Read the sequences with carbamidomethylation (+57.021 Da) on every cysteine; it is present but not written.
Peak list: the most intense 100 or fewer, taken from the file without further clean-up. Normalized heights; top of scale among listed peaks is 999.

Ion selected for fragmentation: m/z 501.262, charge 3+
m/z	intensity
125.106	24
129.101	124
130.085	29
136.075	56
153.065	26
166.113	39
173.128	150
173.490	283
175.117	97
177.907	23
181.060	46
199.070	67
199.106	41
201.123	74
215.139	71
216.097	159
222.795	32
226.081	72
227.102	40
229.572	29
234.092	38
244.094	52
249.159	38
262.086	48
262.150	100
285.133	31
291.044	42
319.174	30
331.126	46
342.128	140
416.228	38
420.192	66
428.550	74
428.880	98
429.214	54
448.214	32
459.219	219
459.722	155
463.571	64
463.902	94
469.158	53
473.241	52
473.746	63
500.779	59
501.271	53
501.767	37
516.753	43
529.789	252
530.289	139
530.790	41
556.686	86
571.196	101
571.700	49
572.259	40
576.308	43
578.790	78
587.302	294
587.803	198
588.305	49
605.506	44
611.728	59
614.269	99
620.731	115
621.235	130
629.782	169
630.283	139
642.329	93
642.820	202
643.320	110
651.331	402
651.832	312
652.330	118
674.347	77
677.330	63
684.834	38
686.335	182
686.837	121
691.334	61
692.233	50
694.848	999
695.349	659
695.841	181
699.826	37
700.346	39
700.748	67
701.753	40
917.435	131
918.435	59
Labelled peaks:
175.117 y(1)
166.113 y(2)++
416.228 y(6)++
473.241 y(7)++
529.789 y(8)++
587.302 y(9)++
651.331 y(10)++
694.848 y(11)++
463.571 y(11)+++
201.123 b(2)
578.790 y(9)-NH3++
642.329 y(10)-H2O++
642.820 y(10)-NH3++
686.335 y(11)-NH3++
173.128 a(2)
216.097 int SQ
244.094 int QD
331.126 int SQD
463.902 y(11)+++ isotope
530.289 y(8)++ isotope
530.790 y(8)++ 2nd isotope
587.803 y(9)++ isotope
588.305 y(9)++ 2nd isotope
643.320 y(10)-NH3++ isotope
651.832 y(10)++ isotope
652.330 y(10)++ 2nd isotope
686.837 y(11)-NH3++ isotope
695.349 y(11)++ isotope
Peptide: LSQDINKNEERR (prob. 0.99)
Modified residues: none | Elemental formula: C60H104N22O23 | Explained intensity: 54% | Cleavages seen: 8 of 11 | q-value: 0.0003 | Precursor neutral mass: 1500.764 Da

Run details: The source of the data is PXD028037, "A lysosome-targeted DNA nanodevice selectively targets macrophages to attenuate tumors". Source organism: Mus musculus. The study asks why tumor-associated macrophages cross-present antigens poorly, linking this to hyperactive lysosomal cysteine protease activity, and tests a lysosome-targeted DNA nanodevice (E64-DNA) that inhibits these proteases in mouse tumor models. Proteomics compared whole-cell lysates of M1 and M2 bone marrow-derived macrophages and sorted M1-like and M2-like tumor-associated macrophages. Digestion was done with trypsin. Fragmentation was carried out by HCD, with Orbitrap Fusion Lumos as the instrument.